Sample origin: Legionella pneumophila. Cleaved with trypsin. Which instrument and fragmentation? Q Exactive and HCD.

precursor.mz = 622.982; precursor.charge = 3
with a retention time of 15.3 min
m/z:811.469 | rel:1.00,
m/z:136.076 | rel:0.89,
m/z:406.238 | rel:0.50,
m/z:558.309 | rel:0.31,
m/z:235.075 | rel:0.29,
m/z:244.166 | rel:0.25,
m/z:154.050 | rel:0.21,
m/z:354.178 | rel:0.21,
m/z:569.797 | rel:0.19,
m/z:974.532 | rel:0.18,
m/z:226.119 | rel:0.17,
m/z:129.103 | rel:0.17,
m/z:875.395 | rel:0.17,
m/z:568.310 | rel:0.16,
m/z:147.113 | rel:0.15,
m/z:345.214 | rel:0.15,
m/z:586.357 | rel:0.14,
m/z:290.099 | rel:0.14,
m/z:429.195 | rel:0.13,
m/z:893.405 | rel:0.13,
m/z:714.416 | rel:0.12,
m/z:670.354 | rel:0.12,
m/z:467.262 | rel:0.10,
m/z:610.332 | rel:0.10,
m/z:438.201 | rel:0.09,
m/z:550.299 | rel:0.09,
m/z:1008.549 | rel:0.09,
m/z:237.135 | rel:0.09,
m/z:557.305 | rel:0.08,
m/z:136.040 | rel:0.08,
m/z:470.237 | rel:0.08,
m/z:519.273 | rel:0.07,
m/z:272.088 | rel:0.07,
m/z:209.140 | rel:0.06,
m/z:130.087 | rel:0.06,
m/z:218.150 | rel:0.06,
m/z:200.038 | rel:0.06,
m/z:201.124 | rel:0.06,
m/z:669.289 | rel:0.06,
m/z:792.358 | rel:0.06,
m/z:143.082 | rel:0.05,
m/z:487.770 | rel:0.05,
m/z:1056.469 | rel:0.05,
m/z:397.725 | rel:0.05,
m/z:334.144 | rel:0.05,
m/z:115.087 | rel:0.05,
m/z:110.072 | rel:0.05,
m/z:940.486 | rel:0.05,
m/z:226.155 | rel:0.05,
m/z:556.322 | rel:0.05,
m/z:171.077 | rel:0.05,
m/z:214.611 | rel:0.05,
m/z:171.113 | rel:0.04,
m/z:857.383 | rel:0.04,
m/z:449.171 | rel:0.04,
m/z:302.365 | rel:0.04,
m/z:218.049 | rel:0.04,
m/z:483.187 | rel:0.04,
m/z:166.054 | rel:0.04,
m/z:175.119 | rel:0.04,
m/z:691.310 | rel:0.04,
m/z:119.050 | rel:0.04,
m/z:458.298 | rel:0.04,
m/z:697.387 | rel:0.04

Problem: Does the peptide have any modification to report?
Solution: Yes; oxidation on M2.

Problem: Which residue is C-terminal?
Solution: K = lysine.

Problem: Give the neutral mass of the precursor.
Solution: 1865.924 Da = 3 × (m/z − 1.00728).

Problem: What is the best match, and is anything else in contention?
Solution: SM[+15.9949]VDKNTTYPQQITPK
Certainty: very strong

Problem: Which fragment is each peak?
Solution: 129.103 -> y1-H2O | 130.087 -> y1-NH3 | 136.076 -> imm. Y | 147.113 -> y1 | 171.077 -> b2-CH4SO | 226.119 -> internal PQ | 226.155 -> y2-H2O | 235.075 -> b2 | 244.166 -> y2 | 334.144 -> b3 | 345.214 -> y3 | 354.178 -> internal PQQ | 397.725 -> y7-NH3++ | 406.238 -> y7++ | 438.201 -> b8-H2O++ | 449.171 -> b4 | 458.298 -> y4 | 467.262 -> internal PQQI | 487.770 -> y8++ | 568.310 -> internal PQQIT | 586.357 -> y5 | 691.310 -> b6 | 697.387 -> y6-NH3 | 714.416 -> y6 | 792.358 -> b7 | 811.469 -> y7 | 875.395 -> b8-H2O | 893.405 -> b8 | 974.532 -> y8 | 1056.469 -> b9